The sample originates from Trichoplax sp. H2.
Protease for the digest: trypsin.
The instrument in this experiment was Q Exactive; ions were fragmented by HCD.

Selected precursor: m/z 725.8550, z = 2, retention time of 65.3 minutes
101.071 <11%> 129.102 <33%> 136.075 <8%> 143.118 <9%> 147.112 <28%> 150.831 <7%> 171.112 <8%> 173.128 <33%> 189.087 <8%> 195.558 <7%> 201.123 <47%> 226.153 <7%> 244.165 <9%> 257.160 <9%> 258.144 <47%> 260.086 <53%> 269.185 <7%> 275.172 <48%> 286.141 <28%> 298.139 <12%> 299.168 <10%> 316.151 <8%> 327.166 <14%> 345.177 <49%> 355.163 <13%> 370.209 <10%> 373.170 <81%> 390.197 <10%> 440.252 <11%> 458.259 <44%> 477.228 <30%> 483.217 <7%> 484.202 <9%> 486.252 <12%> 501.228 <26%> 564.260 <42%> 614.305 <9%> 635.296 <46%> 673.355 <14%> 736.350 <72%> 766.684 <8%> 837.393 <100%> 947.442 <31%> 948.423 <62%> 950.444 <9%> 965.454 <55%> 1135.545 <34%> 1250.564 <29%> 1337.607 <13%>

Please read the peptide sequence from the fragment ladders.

The precursor, m/z 725.8550 with charge state 2+, has neutral mass 1449.695 Da.

y series from the C-terminal end, starting value H2O + H+ (19.018):
y1 147.112: +128.094 = K
y2 275.172: +128.060 = Q
y3 390.197: +115.025 = D
y4 477.228: +87.031 = S
y5 564.260: +87.032 = S
y6 635.296: +71.036 = A
y7 736.350: +101.054 = T
y8 837.393: +101.043 = T
y9 965.454: +128.061 = Q
y11 1135.545: +170.091 = a gap (could be A + V, or G + L/I, in either order)
y12 1250.564: +115.019 = D
y13 1337.607: +87.043 = S
Mass difference, last y ion to MH+: 113.10 = L/I

We read the b series from the N-terminus, starting from a proton (1.007):
b2 201.123: +200.116 = a gap (could be L/I + S, or T + V, in either order)
b3 316.151: +115.028 = D
b4 373.170: +57.019 = G
b5 486.252: +113.082 = L/I
b6 614.305: +128.053 = Q

matched_peptide = ISDGLQTTASSDQK; calculated_mass = 1449.695 Da. Caveat: nothing in these steps tells L from I.

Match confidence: 99%
Peak identities: y8+ (837.393); b4+ (373.170); y7+ (736.350); y9-NH3+ (948.423); y9+ (965.454); int SDG (260.086); a4+ (345.177); y2+ (275.172); y2-NH3+ (258.144); b2+ (201.123); y6+ (635.296); a5+ (458.259); y5+ (564.260); y11+ (1135.545); a2+ (173.128); y1-H2O+ (129.102); y9-H2O+ (947.442); y4+ (477.228); y12+ (1250.564); y1+ (147.112); int DGL (286.141); y13+ (1337.607); b4-H2O+ (355.163); b5+ (486.252); b3-H2O+ (298.139); Imm-Q (101.071); y3+ (390.197); int GLQ (299.168); b6+ (614.305); y2-H2O+ (257.160); int GL-CO (143.118); b3+ (316.151); int GL (171.112)